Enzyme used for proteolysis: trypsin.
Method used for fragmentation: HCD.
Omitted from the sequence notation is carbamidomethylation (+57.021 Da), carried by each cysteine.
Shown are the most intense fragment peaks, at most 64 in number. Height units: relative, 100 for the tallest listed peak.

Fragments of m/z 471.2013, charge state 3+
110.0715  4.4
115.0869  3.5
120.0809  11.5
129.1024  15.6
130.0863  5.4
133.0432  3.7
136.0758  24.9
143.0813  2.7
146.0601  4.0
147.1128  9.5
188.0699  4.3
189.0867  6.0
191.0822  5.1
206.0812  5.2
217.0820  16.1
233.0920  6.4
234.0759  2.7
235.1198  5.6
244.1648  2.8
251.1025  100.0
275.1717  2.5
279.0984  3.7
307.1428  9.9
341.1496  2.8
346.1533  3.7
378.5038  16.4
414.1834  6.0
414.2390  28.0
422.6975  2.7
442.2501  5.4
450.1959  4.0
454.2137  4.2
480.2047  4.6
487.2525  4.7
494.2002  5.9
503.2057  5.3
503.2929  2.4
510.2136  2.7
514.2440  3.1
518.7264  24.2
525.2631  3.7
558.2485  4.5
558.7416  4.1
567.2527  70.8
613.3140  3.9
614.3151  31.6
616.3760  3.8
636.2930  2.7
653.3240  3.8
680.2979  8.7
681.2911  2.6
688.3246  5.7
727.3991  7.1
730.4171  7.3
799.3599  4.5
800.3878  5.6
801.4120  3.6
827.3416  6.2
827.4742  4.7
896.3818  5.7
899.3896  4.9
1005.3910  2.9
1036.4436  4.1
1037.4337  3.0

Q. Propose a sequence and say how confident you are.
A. DYPHRCEFCK 99%

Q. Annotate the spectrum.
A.
ion	m/z
immonium H	110.0715
immonium F	120.0809
y1-H2O	129.1024
y1-NH3	130.0863
immonium C(cam)	133.0432
immonium Y	136.0758
y1	147.1128
int. PH	235.1198
a2	251.1025
b2	279.0984
y2	307.1428
y7³⁺	346.1533
y8³⁺	378.5038
y6²⁺	450.1959
y3	454.2137
y7-NH3²⁺	510.2136
y7²⁺	518.7264
y8-H2O²⁺	558.2485
y8-NH3²⁺	558.7416
y8²⁺	567.2527
int. PHRCE	680.2979
y6	899.3896
y7	1036.4436